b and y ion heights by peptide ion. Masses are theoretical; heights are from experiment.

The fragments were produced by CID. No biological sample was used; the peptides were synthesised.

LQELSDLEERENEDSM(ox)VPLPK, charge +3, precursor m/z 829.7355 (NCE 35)
242.150 3 (b2),
244.166 1 (y2),
371.193 4 (b3),
454.302 5 (y4),
484.277 3 (b4),
553.371 2 (y5),
671.828 1 (b11^2),
686.336 1 (b6),
715.851 4 (y12^2),
728.849 3 (b12^2),
780.372 8 (y13^2),
787.438 6 (y7),
793.371 5 (b13^2),
799.420 2 (b7),
844.893 7 (y14^2),
850.884 2 (b14^2),
901.435 7 (y15^2),
902.465 7 (y8),
928.462 2 (b8),
958.949 13 (y16^2),
967.918 1 (b16^2),
1002.465 37 (y17^2),
1017.452 10 (b17^2),
1031.508 2 (y9),
1057.505 1 (b9),
1059.007 27 (y18^2),
1122.521 8 (b19^2),
1123.528 100 (y19^2),
1145.551 2 (y10)

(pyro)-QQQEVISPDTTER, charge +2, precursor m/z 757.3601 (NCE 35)
368.156 2 (b3),
405.209 1 (y3),
497.199 10 (b4),
506.257 1 (y4),
596.267 39 (b5),
637.815 2 (y11^2),
709.352 65 (b6),
718.337 34 (y6),
796.384 19 (b7),
805.369 100 (y7),
918.453 22 (y8),
1017.521 3 (y9),
1339.601 1 (b12)

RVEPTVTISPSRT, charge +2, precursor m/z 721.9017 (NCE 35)
256.177 5 (b2),
276.167 1 (y2),
341.698 3 (b6^2),
381.211 1 (y7^2),
385.219 45 (b3),
392.222 1 (b7^2),
460.251 8 (y4),
492.280 2 (b9^2),
529.796 14 (y10^2),
540.806 1 (b10^2),
547.283 9 (y5),
583.320 4 (b5),
584.322 3 (b11^2),
643.851 3 (y12^2),
660.367 8 (y6),
662.373 50 (b12^2),
682.388 22 (b6),
761.415 11 (y7),
783.436 10 (b7),
860.484 6 (y8),
896.520 26 (b8),
961.531 2 (y9),
983.552 48 (b9),
1058.584 100 (y10),
1167.637 6 (b11),
1187.627 11 (y11),
1286.695 14 (y12)

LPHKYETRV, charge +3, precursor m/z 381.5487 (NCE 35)
211.144 10 (b2),
320.184 1 (b5^2),
334.174 2 (y5^2),
375.235 21 (y3),
398.222 4 (y6^2),
466.751 70 (y7^2),
504.278 2 (y4),
515.277 100 (y8^2),
667.341 4 (y5),
795.436 2 (y6)

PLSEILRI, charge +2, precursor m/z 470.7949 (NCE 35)
211.144 23 (b2),
288.203 6 (y2),
298.176 6 (b3),
401.287 12 (y3),
405.248 35 (b7^2),
427.219 10 (b4),
514.371 12 (y4),
540.303 5 (b5),
643.414 9 (y5),
653.387 2 (b6),
730.446 100 (y6),
809.488 14 (b7),
843.530 11 (y7)

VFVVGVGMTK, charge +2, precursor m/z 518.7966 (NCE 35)
247.144 49 (b2),
248.160 9 (y2),
346.213 33 (b3),
379.201 5 (y3),
395.728 7 (y8^2),
436.222 16 (y4),
445.281 24 (b4),
469.262 2 (y9^2),
502.302 8 (b5),
535.291 8 (y5),
592.312 63 (y6),
601.371 12 (b6),
658.392 3 (b7),
691.381 61 (y7),
789.433 5 (b8),
790.449 100 (y8),
890.480 3 (b9),
937.518 4 (y9)

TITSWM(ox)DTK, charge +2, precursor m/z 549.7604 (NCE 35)
215.139 18 (b2),
248.160 3 (y2),
316.187 5 (b3),
363.187 2 (y3),
403.219 1 (b4),
442.695 11 (y7^2),
499.237 1 (y8^2),
510.223 4 (y4),
696.302 5 (y5),
783.334 13 (y6),
851.360 4 (b7),
884.382 100 (y7),
952.408 2 (b8)

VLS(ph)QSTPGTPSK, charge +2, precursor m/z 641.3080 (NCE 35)
213.160 2 (b2),
234.145 2 (y2),
331.198 15 (y3),
380.158 2 (b3),
387.703 3 (y8^2),
432.245 2 (y4),
451.733 1 (y9^2),
489.267 3 (y5),
508.217 3 (b4),
535.232 2 (y10^2),
586.320 57 (y6),
591.774 100 (y11^2),
595.249 3 (b5),
687.367 5 (y7),
696.296 3 (b6),
774.399 7 (y8),
902.458 2 (y9),
951.418 2 (b9),
1069.456 4 (y10)

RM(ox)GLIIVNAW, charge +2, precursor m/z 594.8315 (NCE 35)
205.097 33 (y1),
276.134 13 (y2),
304.144 1 (b2),
350.712 1 (b6^2),
390.177 19 (y3),
400.247 4 (b7^2),
457.268 15 (b8^2),
474.249 5 (b4),
489.246 16 (y4),
492.787 100 (b9^2),
587.333 14 (b5),
602.330 2 (y5),
700.417 30 (b6),
715.414 4 (y6),
799.486 38 (b7),
885.519 4 (y8),
913.529 18 (b8),
984.566 70 (b9)